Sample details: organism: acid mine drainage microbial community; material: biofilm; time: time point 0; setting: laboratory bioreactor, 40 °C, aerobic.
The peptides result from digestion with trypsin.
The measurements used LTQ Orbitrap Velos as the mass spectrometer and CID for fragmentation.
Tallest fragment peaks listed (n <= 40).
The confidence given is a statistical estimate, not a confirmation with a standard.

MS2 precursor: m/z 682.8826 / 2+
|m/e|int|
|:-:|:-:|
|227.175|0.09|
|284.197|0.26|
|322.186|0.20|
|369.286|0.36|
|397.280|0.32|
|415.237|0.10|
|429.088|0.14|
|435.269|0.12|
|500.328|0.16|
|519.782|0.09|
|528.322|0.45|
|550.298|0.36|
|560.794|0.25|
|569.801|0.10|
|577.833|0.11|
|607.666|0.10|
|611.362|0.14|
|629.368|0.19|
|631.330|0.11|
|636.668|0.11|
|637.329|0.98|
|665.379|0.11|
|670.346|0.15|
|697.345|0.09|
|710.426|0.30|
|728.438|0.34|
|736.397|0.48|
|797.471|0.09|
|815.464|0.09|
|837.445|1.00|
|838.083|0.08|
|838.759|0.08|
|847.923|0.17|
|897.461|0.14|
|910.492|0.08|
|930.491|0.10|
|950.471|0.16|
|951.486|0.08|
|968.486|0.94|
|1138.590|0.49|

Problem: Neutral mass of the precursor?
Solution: That works out to 1363.751 Da: (m/z − 1.00728) × 2.

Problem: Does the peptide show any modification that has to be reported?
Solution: The answer is no.

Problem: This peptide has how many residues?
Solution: 12 residues long.

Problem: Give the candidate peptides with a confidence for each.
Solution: LLGLMTVSDIFR, 99%

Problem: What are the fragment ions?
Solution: y7 837.445 | y5 637.329 | y8 968.486 | y10 1138.590 | y6 736.397 | b5 528.322 | y4 550.298 | a4 369.286 | b7 728.438 | b4 397.280 | b7-H2O 710.426 | b3 284.197 | y10-H2O++ 560.794 | y2 322.186 | b6 629.368 | a5 500.328 | y8-H2O 950.471 | b6-H2O 611.362 | y3 435.269 | y10++ 569.801 | int LGLM 415.237 | b9 930.491 | b2 227.175 | b8 815.464